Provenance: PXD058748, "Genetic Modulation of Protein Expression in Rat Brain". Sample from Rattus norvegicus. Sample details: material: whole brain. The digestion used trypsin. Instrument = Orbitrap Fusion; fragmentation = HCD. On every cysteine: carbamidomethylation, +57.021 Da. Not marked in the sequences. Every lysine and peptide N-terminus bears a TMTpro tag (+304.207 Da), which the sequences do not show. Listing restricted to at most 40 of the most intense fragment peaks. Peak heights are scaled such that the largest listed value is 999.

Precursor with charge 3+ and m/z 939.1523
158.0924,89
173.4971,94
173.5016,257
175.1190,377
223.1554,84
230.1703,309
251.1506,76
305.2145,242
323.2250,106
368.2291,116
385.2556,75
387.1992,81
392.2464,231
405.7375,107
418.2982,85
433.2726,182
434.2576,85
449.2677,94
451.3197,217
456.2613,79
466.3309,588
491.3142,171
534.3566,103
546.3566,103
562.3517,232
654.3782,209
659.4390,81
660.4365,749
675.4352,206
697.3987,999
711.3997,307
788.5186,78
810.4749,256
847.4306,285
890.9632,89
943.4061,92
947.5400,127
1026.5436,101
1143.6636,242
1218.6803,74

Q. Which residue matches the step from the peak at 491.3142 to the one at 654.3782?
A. The gap amounts to 163.0640; the matching residue is tyrosine (Y) at residue mass 163.0633.

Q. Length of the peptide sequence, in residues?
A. 23 residues long.

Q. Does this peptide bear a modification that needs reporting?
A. No reportable modification.

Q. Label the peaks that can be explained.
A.
| m/z | ion |
|---|---|
| 175.1190 | y1 +R |
| 385.2556 | y3 +PI |
| 697.3987 | y6 +PSQ |
| 947.5400 | y8 +HI |
| 1143.6636 | y10 +PV |
| 392.2464 | b1 +S |
| 491.3142 | b2 +V |
| 654.3782 | b3 +Y |
| 711.3997 | b4 +G |
| 810.4749 | b5 +V |
| 1026.5436 | b7 +TD |
| 158.0924 | y1-NH3 |
| 368.2291 | y3-NH3 |
| 223.1554 | HI-CO internal |
| 251.1506 | HI internal |
| 305.2145 | intact tag |

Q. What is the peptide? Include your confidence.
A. SVYGVTDESQSQSPVHIPSQPIR, very strong, 99%

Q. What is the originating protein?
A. RCG20857 (rCG_20857, A6JDP6), residues 197 to 219; the same sequence is also encoded elsewhere (other genes: 1).